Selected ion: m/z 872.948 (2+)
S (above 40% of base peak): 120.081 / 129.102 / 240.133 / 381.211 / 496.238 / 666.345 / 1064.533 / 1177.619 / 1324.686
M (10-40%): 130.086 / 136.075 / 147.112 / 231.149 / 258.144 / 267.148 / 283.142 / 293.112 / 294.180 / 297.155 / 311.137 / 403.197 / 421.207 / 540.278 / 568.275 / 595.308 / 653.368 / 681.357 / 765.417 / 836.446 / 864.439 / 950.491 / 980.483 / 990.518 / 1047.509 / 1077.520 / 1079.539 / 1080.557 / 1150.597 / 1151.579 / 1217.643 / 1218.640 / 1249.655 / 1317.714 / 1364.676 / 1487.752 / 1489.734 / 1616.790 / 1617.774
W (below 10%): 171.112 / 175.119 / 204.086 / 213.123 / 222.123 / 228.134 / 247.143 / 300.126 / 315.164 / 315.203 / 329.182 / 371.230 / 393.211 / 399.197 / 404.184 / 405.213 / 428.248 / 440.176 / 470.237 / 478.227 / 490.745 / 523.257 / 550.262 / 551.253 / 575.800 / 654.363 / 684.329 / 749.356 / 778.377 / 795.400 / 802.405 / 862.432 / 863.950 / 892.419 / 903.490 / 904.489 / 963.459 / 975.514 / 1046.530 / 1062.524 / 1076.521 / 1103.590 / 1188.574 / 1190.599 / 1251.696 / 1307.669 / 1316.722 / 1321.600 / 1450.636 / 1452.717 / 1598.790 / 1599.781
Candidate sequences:
* KEYFINNAVAVDSFK | almost certain
Mods: none | Chemical formula: C81H121N19O24 | Explained intensity: 79% | Cleavages seen: 14 of 14 | Order taken from the database: none
What each peak is:
mz,ion
120.081,immonium F
129.102,y1-H2O
130.086,y1-NH3
136.075,immonium Y
147.112,y1
171.112,internal-AV
228.134,internal-IN
240.133,b2-H2O
258.144,b2
283.142,internal-YF-CO
293.112,internal-EY
294.180,y2
311.137,internal-YF
381.211,y3
393.211,a3
399.197,internal-NNAV
403.197,b3-H2O
404.184,b3-NH3
421.207,b3
478.227,y4-H2O
490.745,b8^2+
496.238,y4
540.278,b9^2+
550.262,b4-H2O
551.253,b4-NH3
568.275,b4
575.800,b10^2+
595.308,y5
653.368,a5
666.345,y6
681.357,b5
765.417,y7
778.377,b6-NH3
795.400,b6
836.446,y8
863.950,p-H2O^2+
864.439,p-NH3^2+
892.419,b7-NH3
950.491,y9
963.459,b8-NH3
980.483,b8
1046.530,y10-H2O
1047.509,y10-NH3
1062.524,b9-NH3
1064.533,y10
1079.539,b9
1150.597,b10
1177.619,y11
1249.655,b11
1307.669,y12-NH3
1324.686,y12
1364.676,b12
1487.752,y13
1598.790,b14
1599.781,y14-NH3
1616.790,y14

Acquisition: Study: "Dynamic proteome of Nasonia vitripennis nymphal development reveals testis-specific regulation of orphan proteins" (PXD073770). Species of origin: Nasonia vitripennis. Digestion: trypsin. What were the spectra measured on? Q Exactive HF.